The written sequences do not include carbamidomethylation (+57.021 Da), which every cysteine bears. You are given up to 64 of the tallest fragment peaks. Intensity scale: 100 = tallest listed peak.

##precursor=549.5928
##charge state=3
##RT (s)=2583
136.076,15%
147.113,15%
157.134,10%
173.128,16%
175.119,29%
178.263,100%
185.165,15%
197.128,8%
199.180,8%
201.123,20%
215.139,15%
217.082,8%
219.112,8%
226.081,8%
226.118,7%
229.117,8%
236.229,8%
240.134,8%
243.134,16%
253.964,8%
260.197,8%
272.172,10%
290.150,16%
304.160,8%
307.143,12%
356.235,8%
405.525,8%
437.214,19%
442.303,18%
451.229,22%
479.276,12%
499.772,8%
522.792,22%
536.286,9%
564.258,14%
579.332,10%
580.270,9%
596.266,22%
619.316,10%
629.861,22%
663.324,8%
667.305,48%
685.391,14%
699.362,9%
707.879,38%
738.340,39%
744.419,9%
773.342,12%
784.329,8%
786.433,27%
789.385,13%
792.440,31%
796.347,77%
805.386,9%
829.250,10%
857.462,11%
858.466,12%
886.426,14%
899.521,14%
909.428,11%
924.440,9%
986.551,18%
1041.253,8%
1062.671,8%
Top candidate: HEAIETDIAAYEER
Confidence in the match: near certain, 99%
Error: -1.1 ppm | Cleavages seen: 9 of 13 | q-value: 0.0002 | Neutral mass: 1645.757 Da | Order taken from the database: H1-A3, T6-D7, Y11-E12
Assigned peaks:
136.076	immonium Y
175.119	y_1
226.118	b_4^2
304.160	y_2
437.214	y_11^3
451.229	b_4
580.270	b_5
596.266	y_4
667.305	y_5
738.340	y_6
796.347	b_7
909.428	b_8
Another precursor seems to contribute: LSLTQDPVVK, 2+, precursor 550.32. Ions: y_1 147.113, b_2 201.123, y_4 442.303, y_6 685.391, y_7 786.433, y_8 899.521, y_9 986.551

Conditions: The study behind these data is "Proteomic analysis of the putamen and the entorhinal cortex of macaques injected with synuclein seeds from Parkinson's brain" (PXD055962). Sample details: organism: Papio (baboon). The proteins were cleaved with trypsin. The mass spectrometer used was Orbitrap Fusion Lumos, with HCD as the fragmentation method.